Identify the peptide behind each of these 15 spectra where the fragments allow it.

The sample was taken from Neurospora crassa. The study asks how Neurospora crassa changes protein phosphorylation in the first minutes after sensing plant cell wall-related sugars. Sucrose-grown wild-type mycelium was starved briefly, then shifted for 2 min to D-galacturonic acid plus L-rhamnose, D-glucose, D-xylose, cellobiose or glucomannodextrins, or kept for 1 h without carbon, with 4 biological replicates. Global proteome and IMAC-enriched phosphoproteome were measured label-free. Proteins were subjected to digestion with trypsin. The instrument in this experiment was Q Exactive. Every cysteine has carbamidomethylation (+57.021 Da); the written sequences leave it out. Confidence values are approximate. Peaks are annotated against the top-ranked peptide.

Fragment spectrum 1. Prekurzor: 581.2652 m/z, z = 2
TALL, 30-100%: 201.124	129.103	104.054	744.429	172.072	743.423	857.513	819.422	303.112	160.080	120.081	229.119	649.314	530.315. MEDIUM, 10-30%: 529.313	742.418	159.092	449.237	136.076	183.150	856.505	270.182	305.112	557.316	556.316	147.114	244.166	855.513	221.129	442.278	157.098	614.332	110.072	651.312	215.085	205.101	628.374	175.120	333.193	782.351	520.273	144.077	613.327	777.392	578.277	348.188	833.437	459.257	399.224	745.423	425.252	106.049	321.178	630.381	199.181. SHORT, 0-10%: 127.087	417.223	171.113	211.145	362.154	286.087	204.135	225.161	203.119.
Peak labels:
imm(M): 104.05
imm(F): 120.08
y_1-H2O+: 129.10
y_1+: 147.11
a_2+: 205.10
b_2-H2O+: 215.09
y_3+: 321.18
b_3-H2O+: 362.15
y_4+: 449.24
y_5+: 520.27
y_6+: 651.31
y_7+: 782.35
Leading candidate: MTFMMAQSSK 0.90
Precursor mass error: +11.2 ppm | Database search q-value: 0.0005 | From protein: Vacuolar protein-sorting-associated protein 46 (NCU01854, V5IP73) | Position in protein: 93-102 | Organism: Neurospora crassa

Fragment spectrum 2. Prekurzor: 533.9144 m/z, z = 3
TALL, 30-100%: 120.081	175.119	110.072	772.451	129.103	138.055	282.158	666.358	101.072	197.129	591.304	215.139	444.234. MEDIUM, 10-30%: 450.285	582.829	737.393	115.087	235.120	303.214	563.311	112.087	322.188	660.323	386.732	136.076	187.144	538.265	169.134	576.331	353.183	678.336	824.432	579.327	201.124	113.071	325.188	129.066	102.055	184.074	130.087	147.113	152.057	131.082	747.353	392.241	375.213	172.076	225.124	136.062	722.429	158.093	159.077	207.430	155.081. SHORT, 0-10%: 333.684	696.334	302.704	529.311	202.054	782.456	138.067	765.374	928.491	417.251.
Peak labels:
imm(E): 102.06
imm(R-NH3): 112.09
imm(F): 120.08
y_1-H2O+: 129.10
y_1-NH3+: 130.09
y_1+: 147.11
y_2+: 303.21
y_5++: 333.68
b_3+: 375.21
b_4-H3PO4+: 444.23
y_3+: 450.29
y_4+: 579.33
b_5-H3PO4+: 591.30
y_5+: 666.36
b_6-H3PO4+: 678.34
y_6+: 737.39
b_7-H3PO4+: 765.37
y_7+: 824.43
Leading candidate: RAFS(+79.97)FSSASEFRK 0.80; RAFSFS(+79.97)SASEFRK 0.15
Positional isomers that this scan does not fully resolve.
From protein: Protein BNI4 (NCU00064, Q7RX86) | Position in protein: 453-465 | Organism: Neurospora crassa

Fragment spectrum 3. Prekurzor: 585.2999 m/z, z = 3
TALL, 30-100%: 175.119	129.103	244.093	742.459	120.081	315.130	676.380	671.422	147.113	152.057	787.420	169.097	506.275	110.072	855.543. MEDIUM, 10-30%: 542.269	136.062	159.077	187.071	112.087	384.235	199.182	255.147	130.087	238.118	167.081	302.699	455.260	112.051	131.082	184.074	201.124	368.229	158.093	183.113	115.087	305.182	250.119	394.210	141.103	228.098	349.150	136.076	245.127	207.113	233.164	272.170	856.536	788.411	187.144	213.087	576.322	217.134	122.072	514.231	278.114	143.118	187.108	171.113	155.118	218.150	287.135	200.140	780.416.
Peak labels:
imm(R-NH3): 112.09
imm(F): 120.08
a_2+: 131.08
y_1-NH3+: 158.09
b_2+: 159.08
y_1+: 175.12
b_3-H3PO4+: 228.10
y_4-NH3++: 245.13
y_2-NH3+: 255.15
y_2+: 272.17
y_4+: 506.28
y_6+: 676.38
Leading candidate: SAS(+79.97)ITKPDVVGLSFPR 0.65; SASIT(+79.97)KPDVVGLSFPR 0.20; something unlisted 0.15
Positional isomers that this scan does not fully resolve.
From protein: Rab proteins geranylgeranyltransferase (NCU03191, Q7SGX8) | Position in protein: 74-89 | Organism: Neurospora crassa

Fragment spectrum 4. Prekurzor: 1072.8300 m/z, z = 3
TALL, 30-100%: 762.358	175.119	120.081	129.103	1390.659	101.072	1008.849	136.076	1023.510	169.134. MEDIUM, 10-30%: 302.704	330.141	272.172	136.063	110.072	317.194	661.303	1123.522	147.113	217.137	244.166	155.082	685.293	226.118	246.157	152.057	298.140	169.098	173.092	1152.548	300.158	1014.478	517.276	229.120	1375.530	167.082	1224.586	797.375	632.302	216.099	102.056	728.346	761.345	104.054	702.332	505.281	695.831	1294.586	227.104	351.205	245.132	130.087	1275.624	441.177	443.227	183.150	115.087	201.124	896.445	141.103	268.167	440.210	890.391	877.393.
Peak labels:
imm(Q): 101.07
imm(E): 102.06
imm(M): 104.05
imm(H): 110.07
y_1+: 175.12
a_2+: 217.14
b_2+: 245.13
y_2+: 246.16
internal IPG: 268.17
internal QSN: 330.14
internal SNQI: 443.23
b_6-NH3+: 685.29
y_13-H3PO4++: 695.83
b_6+: 702.33
y_7+: 762.36
y_8+: 877.39
y_22-H3PO4++: 1152.55
y_11+: 1224.59
y_13-H3PO4+: 1390.66
Leading candidate: LMQSNQIPGLTTEESVPS(+79.97)PLHDPNMSSAR 0.90
Precursor mass error: +1.7 ppm | From protein: non-specific serine/threonine protein kinase (prk-10, Q7RVR5) | Position in protein: 413-441 | Organism: Neurospora crassa

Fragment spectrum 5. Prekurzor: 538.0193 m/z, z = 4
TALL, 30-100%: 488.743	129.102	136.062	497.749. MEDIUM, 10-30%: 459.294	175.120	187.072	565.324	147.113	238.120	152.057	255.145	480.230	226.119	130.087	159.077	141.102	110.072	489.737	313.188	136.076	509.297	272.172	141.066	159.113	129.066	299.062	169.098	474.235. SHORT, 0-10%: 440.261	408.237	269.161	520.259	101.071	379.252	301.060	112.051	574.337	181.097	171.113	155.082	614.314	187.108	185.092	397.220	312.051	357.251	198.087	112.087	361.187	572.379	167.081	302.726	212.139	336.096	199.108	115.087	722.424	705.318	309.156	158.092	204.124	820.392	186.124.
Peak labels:
a_2+: 101.07
b_2+: 129.07
y_1-H2O+: 129.10
y_1-NH3+: 130.09
y_1+: 147.11
b_3-H2O+: 198.09
y_7++: 379.25
y_4+: 459.29
y_21++++: 520.26
y_5+: 572.38
Leading candidate: AGSVAPGT(+79.97)PTTADADGKLPSKK 0.55; AGS(+79.97)VAPGTPTTADADGKLPSKK 0.25; AGSVAPGTPT(+79.97)TADADGKLPSKK 0.10; something unlisted 0.10
Positional isomers that this scan does not fully resolve.
From protein: Transcription initiation factor TFIID subunit 4 (NCU03480, Q1K508) | Position in protein: 720-741 | Organism: Neurospora crassa

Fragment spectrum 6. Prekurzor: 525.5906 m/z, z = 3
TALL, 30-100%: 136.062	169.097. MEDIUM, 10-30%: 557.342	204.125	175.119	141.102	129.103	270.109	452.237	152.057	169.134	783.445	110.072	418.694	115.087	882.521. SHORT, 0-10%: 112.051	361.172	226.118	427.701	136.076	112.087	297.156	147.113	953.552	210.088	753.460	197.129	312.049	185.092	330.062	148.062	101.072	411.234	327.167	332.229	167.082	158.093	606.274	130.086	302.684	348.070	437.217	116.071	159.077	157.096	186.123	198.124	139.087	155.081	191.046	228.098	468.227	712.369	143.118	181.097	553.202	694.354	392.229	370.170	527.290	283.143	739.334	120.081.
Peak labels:
imm(Q): 101.07
y_1-H2O+: 129.10
y_1-NH3+: 130.09
y_1+: 147.11
b_2+: 159.08
b_3-H3PO4+: 228.10
b_4-H3PO4+: 327.17
y_3+: 332.23
b_5+: 553.20
y_5+: 557.34
y_7+: 753.46
Leading candidate: ASS(+79.97)VQPGDPVPQGKK 0.80; AS(+79.97)SVQPGDPVPQGKK 0.05
Positional isomers that this scan does not fully resolve.
From protein: Histone H3-like centromeric protein hH3v (hH3v, Q7RXR3) | Position in protein: 36-50 | Organism: Neurospora crassa

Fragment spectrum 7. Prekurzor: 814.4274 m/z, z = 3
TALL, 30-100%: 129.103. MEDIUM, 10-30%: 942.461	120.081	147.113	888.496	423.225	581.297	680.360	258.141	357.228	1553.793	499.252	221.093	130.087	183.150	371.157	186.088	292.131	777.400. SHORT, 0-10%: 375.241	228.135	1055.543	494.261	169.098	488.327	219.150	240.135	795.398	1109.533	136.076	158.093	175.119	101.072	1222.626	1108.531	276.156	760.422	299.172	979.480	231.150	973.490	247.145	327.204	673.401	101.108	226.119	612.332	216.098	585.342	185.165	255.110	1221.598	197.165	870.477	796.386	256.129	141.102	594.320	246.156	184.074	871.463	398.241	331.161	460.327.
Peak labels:
imm(Q): 101.07
a_1+: 101.11
imm(F): 120.08
y_1-H2O+: 129.10
y_1-NH3+: 130.09
internal PA-CO: 141.10
y_1+: 147.11
internal NA-CO: 158.09
internal PA: 169.10
internal NA: 186.09
internal SQ: 216.10
internal FV-CO: 219.15
internal QP: 226.12
internal IN: 228.14
internal FV: 247.15
internal PAS: 256.13
y_2-H2O+: 258.14
y_2+: 276.16
internal INA: 299.17
internal VIN: 327.20
internal SDK: 331.16
b_3-H2O+: 357.23
internal PASD: 371.16
b_3+: 375.24
internal VINA: 398.24
y_3+: 423.23
a_4+: 460.33
b_4+: 488.33
y_4+: 494.26
internal PASDK: 499.25
y_5+: 581.30
b_5-NH3+: 585.34
b_6+: 673.40
y_6+: 680.36
y_14++: 777.40
y_7+: 795.40
b_8-H2O+: 870.48
b_8-NH3+: 871.46
b_8+: 888.50
y_8+: 942.46
y_9+: 1055.54
y_14+: 1553.79
Leading candidate: KFVINASQPASDKIFDVSAFEK 0.99
Precursor mass error: -1.4 ppm | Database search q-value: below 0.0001 | From protein: 60S ribosomal protein L22 (NCU06661, Q1K6Z3) | Position in protein: 19-40 | Organism: Neurospora crassa

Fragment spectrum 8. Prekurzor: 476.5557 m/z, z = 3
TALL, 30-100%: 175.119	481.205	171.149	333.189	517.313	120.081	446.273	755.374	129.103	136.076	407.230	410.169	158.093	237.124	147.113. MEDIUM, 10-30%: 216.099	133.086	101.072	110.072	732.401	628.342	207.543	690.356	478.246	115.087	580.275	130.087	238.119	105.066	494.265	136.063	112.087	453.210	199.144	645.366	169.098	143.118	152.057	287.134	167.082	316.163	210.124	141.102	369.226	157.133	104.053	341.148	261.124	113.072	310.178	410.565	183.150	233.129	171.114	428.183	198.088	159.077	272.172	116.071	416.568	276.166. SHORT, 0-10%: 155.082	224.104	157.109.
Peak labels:
imm(Q): 101.07
imm(R-NH3): 112.09
y_1-H2O+: 157.11
y_1-NH3+: 158.09
y_1+: 175.12
y_2+: 276.17
internal SQA: 287.13
y_3-NH3+: 316.16
y_3+: 333.19
y_8-H2O++: 407.23
b_5-H3PO4+: 428.18
y_4+: 446.27
y_5+: 517.31
y_6-NH3+: 628.34
y_6+: 645.37
y_7+: 732.40
Leading candidate: SS(+79.97)VGDAVSQAIGTR 0.60; S(+79.97)SVGDAVSQAIGTR 0.35
Positional isomers that this scan does not fully resolve.
From protein: NOT2/NOT3/NOT5 C-terminal domain-containing protein (NCU11372, V5IQ17) | Position in protein: 260-273 | Organism: Neurospora crassa

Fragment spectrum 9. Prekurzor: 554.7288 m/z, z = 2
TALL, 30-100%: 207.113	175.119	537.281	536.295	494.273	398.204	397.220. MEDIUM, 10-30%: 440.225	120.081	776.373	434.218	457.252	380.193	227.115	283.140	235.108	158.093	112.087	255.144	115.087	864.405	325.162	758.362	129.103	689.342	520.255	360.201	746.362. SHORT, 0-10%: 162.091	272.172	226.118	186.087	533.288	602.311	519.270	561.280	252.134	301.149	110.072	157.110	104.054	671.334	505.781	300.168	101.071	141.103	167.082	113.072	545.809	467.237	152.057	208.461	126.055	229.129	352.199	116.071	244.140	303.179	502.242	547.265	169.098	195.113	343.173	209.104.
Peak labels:
imm(M): 104.05
imm(R-NH3): 112.09
imm(F): 120.08
y_1-H2O+: 157.11
y_1-NH3+: 158.09
y_1+: 175.12
a_2+: 207.11
y_2-NH3+: 229.13
b_2+: 235.11
y_4+: 434.22
y_5+: 533.29
y_6-H3PO4+: 602.31
y_7-H3PO4+: 689.34
y_8-H3PO4+: 776.37
Leading candidate: SFSSS(+79.97)VGMAR 0.60; SFSS(+79.97)SVGMAR 0.30; SFS(+79.97)SSVGMAR 0.10
Positional isomers that this scan does not fully resolve.
From protein: Sin3 binding protein (NCU00083, Q7RX67) | Position in protein: 314-323 | Organism: Neurospora crassa

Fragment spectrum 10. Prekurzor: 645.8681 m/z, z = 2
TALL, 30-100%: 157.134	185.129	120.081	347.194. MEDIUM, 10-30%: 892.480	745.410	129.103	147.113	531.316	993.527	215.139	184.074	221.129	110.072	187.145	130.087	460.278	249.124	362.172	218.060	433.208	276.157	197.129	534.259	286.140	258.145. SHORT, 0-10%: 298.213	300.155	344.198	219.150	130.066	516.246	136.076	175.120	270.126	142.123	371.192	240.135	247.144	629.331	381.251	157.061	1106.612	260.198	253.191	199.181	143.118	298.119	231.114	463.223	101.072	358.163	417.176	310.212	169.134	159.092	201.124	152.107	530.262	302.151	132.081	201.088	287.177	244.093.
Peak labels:
imm(F): 120.08
y_1-H2O+: 129.10
y_1-NH3+: 130.09
y_1+: 147.11
a_2+: 157.13
b_2+: 185.13
internal LT-CO: 187.15
internal LT-H2O: 197.13
internal AE: 201.09
internal LT: 215.14
internal FV-CO: 219.15
internal TF-CO: 221.13
internal TF-H2O: 231.11
internal FV: 247.14
internal TF: 249.12
y_2-H2O+: 258.15
y_2+: 276.16
internal VDA: 286.14
b_3+: 298.21
internal DAI: 300.16
y_3+: 347.19
internal FVD: 362.17
internal DAIA: 371.19
b_4-H2O+: 381.25
internal FVDA: 433.21
y_4+: 460.28
internal TFVD: 463.22
y_5+: 531.32
y_7+: 745.41
y_8+: 892.48
y_9+: 993.53
y_10+: 1106.61
Leading candidate: ALLTFVDAIAEK 0.99
Precursor mass error: -1.1 ppm | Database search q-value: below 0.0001 | From protein: RNA cytidine acetyltransferase (NAT10, V5ILM7) | Position in protein: 263-274 | Organism: Neurospora crassa

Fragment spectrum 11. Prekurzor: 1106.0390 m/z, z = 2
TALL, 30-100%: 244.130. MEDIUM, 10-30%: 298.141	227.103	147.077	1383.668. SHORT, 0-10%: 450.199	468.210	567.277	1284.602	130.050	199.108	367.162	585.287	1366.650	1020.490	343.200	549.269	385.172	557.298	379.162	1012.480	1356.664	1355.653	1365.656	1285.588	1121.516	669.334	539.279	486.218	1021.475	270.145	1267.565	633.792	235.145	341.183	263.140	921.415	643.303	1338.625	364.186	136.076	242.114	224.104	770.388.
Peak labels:
y_1-NH3+: 130.05
imm(Y): 136.08
y_1+: 147.08
internal TP: 199.11
y_2-NH3+: 227.10
a_2+: 235.15
y_2+: 244.13
b_2+: 263.14
internal TPA: 270.15
internal PEA: 298.14
y_3+: 343.20
b_3+: 364.19
internal PEAS: 385.17
internal PEAST: 486.22
y_6-NH3+: 585.29
b_13-H2O++: 633.79
b_6+: 669.33
b_7+: 770.39
b_10+: 1012.48
b_13-NH3+: 1267.57
b_13+: 1284.60
b_14-H2O+: 1365.66
b_14-NH3+: 1366.65
b_14+: 1383.67
Leading candidate: VYTPAHTNGATNGVPEASTVPQ 0.90
Precursor mass error: +1.4 ppm | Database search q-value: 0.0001 | From protein: Methylenetetrahydrofolate reductase 1 (NCU07690, Q7S830) | Position in protein: 592-613 | Organism: Neurospora crassa

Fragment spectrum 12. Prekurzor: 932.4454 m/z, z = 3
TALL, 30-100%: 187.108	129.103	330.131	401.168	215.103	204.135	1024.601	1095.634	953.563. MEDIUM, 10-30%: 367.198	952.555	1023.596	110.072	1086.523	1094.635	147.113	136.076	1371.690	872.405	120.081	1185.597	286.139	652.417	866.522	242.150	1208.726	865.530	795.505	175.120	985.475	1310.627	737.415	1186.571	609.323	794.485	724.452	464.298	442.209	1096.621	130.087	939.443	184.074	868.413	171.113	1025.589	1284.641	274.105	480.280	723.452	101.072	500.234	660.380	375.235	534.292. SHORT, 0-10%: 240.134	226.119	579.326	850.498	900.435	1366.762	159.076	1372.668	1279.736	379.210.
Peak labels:
imm(Q): 101.07
y_1-H2O+: 129.10
y_1-NH3+: 130.09
imm(Y): 136.08
y_1+: 147.11
a_2+: 187.11
y_2+: 204.14
b_2+: 215.10
internal SAD: 274.11
internal VDA: 286.14
b_3+: 330.13
y_3+: 367.20
b_4+: 401.17
y_4+: 480.28
b_5+: 500.23
internal KEIY: 534.29
y_5+: 609.32
y_6+: 737.42
y_7+: 850.50
b_8+: 872.41
b_9+: 985.48
y_11+: 1310.63
Leading candidate: DVDAVEKDIQSADVDEDTLKEIYGK 0.90
Precursor mass error: -9.0 ppm | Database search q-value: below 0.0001 | From protein: Elongation factor 1-alpha (NCU04790, V5IKU8) | Position in protein: 272-296 | Organism: Neurospora crassa

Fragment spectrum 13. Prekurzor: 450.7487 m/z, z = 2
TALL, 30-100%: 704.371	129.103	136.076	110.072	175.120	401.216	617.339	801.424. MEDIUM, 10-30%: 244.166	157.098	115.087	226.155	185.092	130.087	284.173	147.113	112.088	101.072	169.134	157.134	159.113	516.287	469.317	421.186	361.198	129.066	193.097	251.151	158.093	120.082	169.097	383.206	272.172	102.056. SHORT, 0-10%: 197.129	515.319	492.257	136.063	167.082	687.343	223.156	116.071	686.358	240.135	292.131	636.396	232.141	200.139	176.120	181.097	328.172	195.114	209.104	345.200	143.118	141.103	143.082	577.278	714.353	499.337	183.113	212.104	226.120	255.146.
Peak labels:
imm(Q): 101.07
imm(R-NH3): 112.09
y_1-NH3+: 158.09
a_2+: 169.13
y_1+: 175.12
b_2+: 197.13
y_7++: 401.22
y_4+: 516.29
y_5+: 617.34
y_6-H2O+: 686.36
y_6-NH3+: 687.34
y_6+: 704.37
y_7+: 801.42
Leading candidate: VPSTNQVR 0.99
Precursor mass error: +0.4 ppm | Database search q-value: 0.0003 | From protein: Citrate synthase (tca-2, V5IQA3) | Position in protein: 128-135 | Organism: Neurospora crassa

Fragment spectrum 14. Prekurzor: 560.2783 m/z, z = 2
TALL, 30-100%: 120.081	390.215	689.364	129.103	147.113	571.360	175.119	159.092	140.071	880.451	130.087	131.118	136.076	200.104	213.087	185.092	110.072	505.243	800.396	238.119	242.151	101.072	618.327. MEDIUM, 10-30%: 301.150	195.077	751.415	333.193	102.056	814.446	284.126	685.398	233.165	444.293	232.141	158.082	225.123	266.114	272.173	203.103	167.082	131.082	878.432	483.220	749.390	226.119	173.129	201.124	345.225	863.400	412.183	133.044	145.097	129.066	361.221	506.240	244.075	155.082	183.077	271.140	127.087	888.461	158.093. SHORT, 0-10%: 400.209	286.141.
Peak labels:
imm(E): 102.06
a_2+: 131.08
y_1-NH3+: 158.09
y_1+: 175.12
y_3+: 361.22
y_5+: 571.36
y_6+: 685.40
y_7+: 814.45
Leading candidate: GTM(+15.99)ENPISVR 0.90
Precursor mass error: +2.7 ppm | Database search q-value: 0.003 | From protein: Cytochrome c oxidase subunit 4, mitochondrial (cox-4, P06809) | Position in protein: 99-108 | Organism: Neurospora crassa

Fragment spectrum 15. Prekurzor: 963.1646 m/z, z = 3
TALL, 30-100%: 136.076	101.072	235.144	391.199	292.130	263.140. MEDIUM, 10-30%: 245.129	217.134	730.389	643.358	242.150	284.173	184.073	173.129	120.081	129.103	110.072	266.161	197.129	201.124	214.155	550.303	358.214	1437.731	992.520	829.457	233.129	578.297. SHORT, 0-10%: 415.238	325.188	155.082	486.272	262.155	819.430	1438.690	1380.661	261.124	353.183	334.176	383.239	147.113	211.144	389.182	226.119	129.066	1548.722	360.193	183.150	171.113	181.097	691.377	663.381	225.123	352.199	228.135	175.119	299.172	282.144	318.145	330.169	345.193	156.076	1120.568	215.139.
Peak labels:
imm(Q): 101.07
imm(H): 110.07
imm(F): 120.08
internal GA: 129.07
y_1-H2O+: 129.10
imm(Y): 136.08
y_1+: 147.11
internal GP: 155.08
internal IG: 171.11
internal QI-CO: 214.16
internal GAP: 226.12
internal PY-CO: 233.13
a_2+: 235.14
internal QI: 242.15
b_2-H2O+: 245.13
internal PY: 261.12
b_2+: 263.14
y_2-H2O+: 266.16
y_2+: 284.17
internal YQ: 292.13
internal QIG: 299.17
internal GPY: 318.15
internal LGY: 334.18
internal PFL: 358.21
internal PYV: 360.19
y_3+: 383.24
internal PYQ: 389.18
b_3+: 391.20
y_7++: 415.24
b_4-H2O+: 486.27
internal PFLGY: 578.30
y_5+: 643.36
y_6+: 730.39
y_7+: 829.46
y_8+: 992.52
y_9+: 1120.57
y_12+: 1437.73
Leading candidate: VYQIGAPFLGYLQGPYQYVSPYVHK 0.90
Precursor mass error: -0.9 ppm | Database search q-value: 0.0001 | From protein: CAP20-virulence factor (NCU03370, V5IN93) | Position in protein: 59-83 | Organism: Neurospora crassa